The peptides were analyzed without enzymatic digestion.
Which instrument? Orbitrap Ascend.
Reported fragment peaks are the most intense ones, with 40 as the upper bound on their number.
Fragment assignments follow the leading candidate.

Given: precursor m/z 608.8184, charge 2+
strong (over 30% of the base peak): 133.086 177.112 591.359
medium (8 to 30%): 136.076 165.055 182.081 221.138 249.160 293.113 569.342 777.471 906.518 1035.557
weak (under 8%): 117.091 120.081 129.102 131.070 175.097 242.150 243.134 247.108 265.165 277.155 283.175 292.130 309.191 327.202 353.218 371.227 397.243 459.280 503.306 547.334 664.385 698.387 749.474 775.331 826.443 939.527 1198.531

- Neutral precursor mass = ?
  Taking the proton mass 1.00728 off the m/z and then multiplying by 2 gives 1215.622 Da.

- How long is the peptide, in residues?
  9 residues.

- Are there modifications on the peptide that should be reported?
  No modification to report.

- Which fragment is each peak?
  293.113 (y2-H2O); 182.081 (y1); 136.076 (imm(Y)); 1035.557 (b8); 777.471 (b6); 906.518 (b7); 664.385 (b5); 749.474 (a6)

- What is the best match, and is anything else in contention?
  KKYLMIEEY (confidence 99%)

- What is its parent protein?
  BAG family molecular chaperone regulator 3 (BAG3, O95817), residues 449 to 457.

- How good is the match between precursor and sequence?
  The m/z should be 608.8177 in theory, so the error is +1.1 ppm.